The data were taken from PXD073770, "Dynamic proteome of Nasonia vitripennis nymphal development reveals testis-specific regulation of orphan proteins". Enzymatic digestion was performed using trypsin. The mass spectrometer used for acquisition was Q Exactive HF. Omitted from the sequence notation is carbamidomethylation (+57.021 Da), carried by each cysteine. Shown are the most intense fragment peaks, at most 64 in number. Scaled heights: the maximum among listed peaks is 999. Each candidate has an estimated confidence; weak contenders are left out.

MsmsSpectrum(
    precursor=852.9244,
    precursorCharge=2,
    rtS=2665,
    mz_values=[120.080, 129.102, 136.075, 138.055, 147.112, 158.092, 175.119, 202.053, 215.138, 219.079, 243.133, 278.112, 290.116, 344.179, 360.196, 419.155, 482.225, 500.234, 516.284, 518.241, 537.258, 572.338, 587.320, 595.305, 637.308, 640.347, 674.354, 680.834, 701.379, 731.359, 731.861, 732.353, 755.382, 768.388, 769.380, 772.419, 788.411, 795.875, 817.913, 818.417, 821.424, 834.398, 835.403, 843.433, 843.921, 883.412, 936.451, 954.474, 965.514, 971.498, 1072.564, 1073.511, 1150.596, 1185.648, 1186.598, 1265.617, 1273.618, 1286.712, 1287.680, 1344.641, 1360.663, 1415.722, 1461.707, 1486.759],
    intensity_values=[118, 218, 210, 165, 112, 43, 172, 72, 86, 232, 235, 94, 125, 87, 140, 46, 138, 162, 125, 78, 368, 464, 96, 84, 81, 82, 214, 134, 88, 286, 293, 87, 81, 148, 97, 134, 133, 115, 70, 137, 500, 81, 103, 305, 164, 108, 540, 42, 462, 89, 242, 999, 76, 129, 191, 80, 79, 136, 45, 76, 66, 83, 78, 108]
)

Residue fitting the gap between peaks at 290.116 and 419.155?
Measured gap 129.039 versus residue mass 129.043: a match to glutamate (E).

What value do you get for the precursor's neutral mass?
It is 1703.834 Da, since (m/z − 1.00728) × 2 gives that value.

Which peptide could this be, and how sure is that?
AM[+15.9949]AETLTQAAEPTNLK (confident)

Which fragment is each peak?
y1 = 147.112 | y5 = 572.338 | y6 = 701.379 | y7 = 772.419 | y9 = 971.498 | y10 = 1072.564 | y11 = 1185.648 | y12 = 1286.712 | y13 = 1415.722 | y14 = 1486.759 | b2 = 219.079 | b3 = 290.116 | b4 = 419.155 | y1-H2O = 129.102 | y7-NH3 = 755.382 | y9-NH3 = 954.474 | parent-H2O^2+ = 843.921
Probably co-isolated: LETSSIHDFSAGVANR (2+, m/z 852.42): y1 = 175.119 | b2 = 243.133 | b3 = 344.179 | y3 = 360.196 | y5 = 516.284 | b5 = 518.241 | y6 = 587.320 | y7 = 674.354 | b7 = 768.388 | y8 = 821.424 | b8 = 883.412 | y9 = 936.451 | y10 = 1073.511 | y11 = 1186.598 | y12 = 1273.618 | b13 = 1344.641 | y13 = 1360.663 | y14 = 1461.707